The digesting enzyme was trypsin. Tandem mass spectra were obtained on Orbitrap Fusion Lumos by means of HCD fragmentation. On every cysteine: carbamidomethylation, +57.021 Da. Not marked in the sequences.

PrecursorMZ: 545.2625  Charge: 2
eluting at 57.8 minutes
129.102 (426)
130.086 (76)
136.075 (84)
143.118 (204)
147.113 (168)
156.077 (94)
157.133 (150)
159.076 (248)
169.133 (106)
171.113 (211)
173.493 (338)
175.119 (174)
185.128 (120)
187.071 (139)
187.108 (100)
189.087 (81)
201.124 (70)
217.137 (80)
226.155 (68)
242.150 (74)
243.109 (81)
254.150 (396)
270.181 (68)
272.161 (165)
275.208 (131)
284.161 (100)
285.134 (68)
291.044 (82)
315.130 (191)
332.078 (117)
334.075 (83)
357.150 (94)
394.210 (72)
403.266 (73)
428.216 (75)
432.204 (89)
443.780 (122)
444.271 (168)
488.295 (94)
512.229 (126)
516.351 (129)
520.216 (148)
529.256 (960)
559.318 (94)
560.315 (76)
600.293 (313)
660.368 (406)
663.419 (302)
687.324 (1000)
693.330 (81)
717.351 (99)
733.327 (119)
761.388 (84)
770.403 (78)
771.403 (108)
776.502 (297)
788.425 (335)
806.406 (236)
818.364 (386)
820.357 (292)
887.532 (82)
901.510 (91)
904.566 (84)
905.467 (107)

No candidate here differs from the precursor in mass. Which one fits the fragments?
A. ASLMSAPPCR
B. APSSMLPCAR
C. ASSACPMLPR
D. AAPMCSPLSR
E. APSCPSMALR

ASLMSAPPCR, listed as A. Matches (b and y ions) = 8 for A, 1 for B, 3 for C, 2 for D and 1 for E.

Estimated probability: 0.99
Ions assigned:
687.32  y6
529.26  y4
254.15  b3-H2O
818.36  y7
600.29  y5
159.08  b2
175.12  y1
272.16  b3
512.23  y4-NH3
432.20  y3
Probably co-isolated: DAQLFIQKK/2 at m/z 545.82, with y1 147.11, b2 187.07, y2 275.21, b3 315.13, y3 403.27, b4 428.22, y4 516.35, y5 663.42, y6 776.50, y7 904.57